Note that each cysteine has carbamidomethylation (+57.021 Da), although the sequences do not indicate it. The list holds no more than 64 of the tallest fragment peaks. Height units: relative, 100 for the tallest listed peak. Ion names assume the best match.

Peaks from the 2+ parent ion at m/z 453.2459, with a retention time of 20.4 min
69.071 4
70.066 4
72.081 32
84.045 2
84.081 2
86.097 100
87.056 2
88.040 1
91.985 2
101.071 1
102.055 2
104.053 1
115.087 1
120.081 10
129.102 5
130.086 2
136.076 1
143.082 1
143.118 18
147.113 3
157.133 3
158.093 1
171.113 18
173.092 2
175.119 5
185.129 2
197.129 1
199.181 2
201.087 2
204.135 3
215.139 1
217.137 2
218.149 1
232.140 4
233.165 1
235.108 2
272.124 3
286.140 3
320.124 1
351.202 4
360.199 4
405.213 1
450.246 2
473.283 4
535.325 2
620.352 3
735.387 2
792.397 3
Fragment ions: y1 175.12, y2 232.14, y3 360.20, y4 473.28, y5 620.35, y7 792.40, b2 171.11, b3 286.14, y1-17 158.09, a2 143.12, int(GDF) 320.12, Q-17 immonium 84.05, L/I immonium 86.10, D immonium 88.04, Q immonium 101.07, F immonium 120.08
Call: IGDFLQGR (very strong, 99%)
Mods: none
Theoretical neutral mass: 904.4767 Da
Cleavages seen: 7 of 7
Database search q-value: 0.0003
Neutral mass: 904.477 Da
Residues the ladder does not order: none

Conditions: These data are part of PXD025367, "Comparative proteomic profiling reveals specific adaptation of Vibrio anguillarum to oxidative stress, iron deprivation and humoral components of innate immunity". Source species: Vibrio anguillarum. The study examines how the fish pathogen Vibrio anguillarum adapts its proteome to conditions mimicking vibriosis: growth phase, oxidative stress, iron limitation and exposure to salmon serum (complement). Cell pellets and secretomes were profiled by label-free proteomics. Cultures in LB with 2% salt (LBs20) at 25°C harvested at several OD600 values or grown in M9va with salmon serum; pellet and secretome separated, bead homogenization, TCA precipitation, trypsin digestion, nanoLC-MS/MS on Ultimate 3000 with Q Exactive. Proteins were subjected to digestion with trypsin. Acquisition details: instrument Q Exactive, fragmentation HCD.